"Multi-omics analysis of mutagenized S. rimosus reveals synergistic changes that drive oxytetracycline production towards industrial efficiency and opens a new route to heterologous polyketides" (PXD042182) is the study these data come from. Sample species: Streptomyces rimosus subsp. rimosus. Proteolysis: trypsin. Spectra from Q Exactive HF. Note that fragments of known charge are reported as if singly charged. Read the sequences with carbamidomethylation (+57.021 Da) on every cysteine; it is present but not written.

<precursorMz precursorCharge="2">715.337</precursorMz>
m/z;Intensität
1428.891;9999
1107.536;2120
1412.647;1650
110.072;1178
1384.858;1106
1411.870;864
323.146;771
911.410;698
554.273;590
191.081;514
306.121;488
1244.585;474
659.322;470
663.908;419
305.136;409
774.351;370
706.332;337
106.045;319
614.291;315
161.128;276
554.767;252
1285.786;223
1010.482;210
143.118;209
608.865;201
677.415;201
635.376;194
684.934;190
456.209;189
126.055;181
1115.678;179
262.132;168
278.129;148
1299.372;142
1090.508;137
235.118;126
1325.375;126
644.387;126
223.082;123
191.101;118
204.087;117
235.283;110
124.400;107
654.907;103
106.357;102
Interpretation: QGHPVHDNQNQR
Chance of being right: 0.99
Runners-up: none
Chemical formula: C57H88N24O20; Bond coverage: 6 of 11; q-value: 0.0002; From protein: catalase (katA1, A0ABY3YXX9); Organism: Streptomyces rimosus; Neutral mass: 1428.659 Da; Order not fixed by the main ion series: Q1-G2, N8-R12
Assignments:
m/z 659.322: y5
m/z 774.351: y6
m/z 911.410: y7
m/z 456.209: y7^2+
m/z 1010.482: y8
m/z 1107.536: y9
m/z 554.273: y9^2+
m/z 1244.585: y10
m/z 323.146: b3
m/z 1090.508: y9-NH3
m/z 614.291: y10-NH3^2+
m/z 305.136: b3-H2O
m/z 306.121: b3-NH3
m/z 706.332: precursor-H2O^2+
m/z 110.072: imm(H)